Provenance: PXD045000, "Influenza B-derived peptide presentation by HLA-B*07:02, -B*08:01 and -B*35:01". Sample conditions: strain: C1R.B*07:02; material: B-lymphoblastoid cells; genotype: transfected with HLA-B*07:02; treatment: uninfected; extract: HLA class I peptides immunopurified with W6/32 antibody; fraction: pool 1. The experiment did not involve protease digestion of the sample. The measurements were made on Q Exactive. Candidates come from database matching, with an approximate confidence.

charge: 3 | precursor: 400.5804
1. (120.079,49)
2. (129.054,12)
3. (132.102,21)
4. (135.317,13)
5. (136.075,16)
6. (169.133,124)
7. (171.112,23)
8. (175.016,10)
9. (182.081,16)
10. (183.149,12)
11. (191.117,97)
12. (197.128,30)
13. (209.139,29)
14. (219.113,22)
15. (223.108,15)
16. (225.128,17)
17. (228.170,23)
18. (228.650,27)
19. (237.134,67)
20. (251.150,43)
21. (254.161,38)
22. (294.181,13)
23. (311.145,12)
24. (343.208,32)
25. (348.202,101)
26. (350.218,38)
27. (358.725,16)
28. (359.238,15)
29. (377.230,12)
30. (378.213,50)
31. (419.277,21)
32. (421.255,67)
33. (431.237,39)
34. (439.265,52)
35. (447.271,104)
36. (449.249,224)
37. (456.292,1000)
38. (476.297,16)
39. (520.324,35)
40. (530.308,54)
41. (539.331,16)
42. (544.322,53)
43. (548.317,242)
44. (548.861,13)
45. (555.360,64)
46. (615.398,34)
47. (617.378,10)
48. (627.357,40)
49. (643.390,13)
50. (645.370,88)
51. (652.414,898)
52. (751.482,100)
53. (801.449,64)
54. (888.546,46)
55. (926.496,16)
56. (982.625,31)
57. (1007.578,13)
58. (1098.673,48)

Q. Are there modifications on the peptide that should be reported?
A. Modifications to report: none.

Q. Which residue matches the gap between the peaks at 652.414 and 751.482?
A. Observed 99.068, residue mass 99.068, matched to valine (V).

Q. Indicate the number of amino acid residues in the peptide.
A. Number of residues: 11.

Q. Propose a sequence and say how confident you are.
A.
#1 TPLHVPVPRAL (prob. 99%)

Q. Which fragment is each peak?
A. {"y1": 132.10, "internal VP-CO": 169.13, "a2": 171.11, "internal VP": 197.13, "internal HV-CO": 209.14, "b4++": 225.13, "y4++": 228.65, "internal HV": 237.13, "internal LH": 251.15, "internal PR": 254.16, "b3-H2O": 294.18, "internal PLH": 348.20, "internal LHV": 350.22, "y3": 359.24, "b8++": 421.26, "b4-H2O": 431.24, "y4-NH3": 439.27, "internal PLHV": 447.27, "b4": 449.25, "y4": 456.29, "a5": 520.32, "b5-H2O": 530.31, "internal PLHVP": 544.32, "b5": 548.32, "y5": 555.36, "a6": 617.38, "b6-H2O": 627.36, "internal PLHVPV": 643.39, "b6": 645.37, "y6": 652.41, "y7": 751.48, "y8": 888.55, "y10": 1098.67}